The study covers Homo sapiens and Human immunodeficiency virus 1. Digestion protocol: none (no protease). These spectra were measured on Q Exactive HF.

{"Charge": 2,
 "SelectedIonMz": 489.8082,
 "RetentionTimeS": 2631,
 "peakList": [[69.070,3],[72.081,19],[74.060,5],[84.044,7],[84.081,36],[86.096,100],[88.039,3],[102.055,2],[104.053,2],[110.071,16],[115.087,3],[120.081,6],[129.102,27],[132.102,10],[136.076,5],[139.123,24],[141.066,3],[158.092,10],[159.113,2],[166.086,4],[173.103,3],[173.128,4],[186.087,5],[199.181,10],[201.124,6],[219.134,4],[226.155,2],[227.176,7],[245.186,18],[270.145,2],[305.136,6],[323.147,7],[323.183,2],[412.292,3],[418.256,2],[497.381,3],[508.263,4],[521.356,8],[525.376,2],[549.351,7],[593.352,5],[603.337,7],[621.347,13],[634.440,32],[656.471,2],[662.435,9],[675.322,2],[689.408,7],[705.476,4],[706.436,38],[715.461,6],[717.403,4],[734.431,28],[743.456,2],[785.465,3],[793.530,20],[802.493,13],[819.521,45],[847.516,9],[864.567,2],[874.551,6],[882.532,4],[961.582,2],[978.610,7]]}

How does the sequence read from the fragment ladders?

The precursor ion (m/z 489.8082, charge 2+) has a neutral mass of 977.602 Da.

y ladder from the C-terminus, baseline water + proton = 19.018:
y1 132.102: +113.084 = L/I
y2 245.186: +113.084 = L/I
y? 656.471: +411.285 = an open gap
y? 793.530: +137.059 = H
y? 864.567: +71.037 = A
Gap from the last y ion to MH+: 114.04 = N

Reading from the N-terminal end, the b series starts at a proton (1.007):
b2 186.087: +185.080 = a gap consistent with A + N, or G + Q
b3 323.147: +137.060 = H
b5 508.263: +185.116 = a gap consistent with G + K
b6 621.347: +113.084 = L/I
b7 734.431: +113.084 = L/I
b8 847.516: +113.085 = L/I
(MH+ - H2O) less the final b ion: 113.08 = L/I

Putting the steps together: NAH(185.116 Da)LLLL. This is not a full sequence. I and L are not distinguished.

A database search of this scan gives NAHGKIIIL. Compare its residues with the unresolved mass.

The gap of 185.116 is GK, calculated 185.116.
Whole peptide: calculated 977.602 Da, measured 977.602.

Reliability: 99%
Assigned peaks: 86.096 (imm. L/I), 819.521 (a8), 706.436 (a7), 84.081 (imm. K-NH3), 734.431 (b7), 793.530 (y7), 245.186 (y2), 110.071 (imm. H), 621.347 (b6), 158.092 (a2), 132.102 (y1), 847.516 (b8), 603.337 (b6-H2O), 978.610 (precursor), 227.176 (y2-H2O), 323.147 (b3), 305.136 (b3-H2O), 593.352 (a6), 186.087 (b2), 508.263 (b5), 717.403 (b7-NH3), 412.292 (int(GKII)), 864.567 (y8), 656.471 (y6), 323.183 (int(HGK))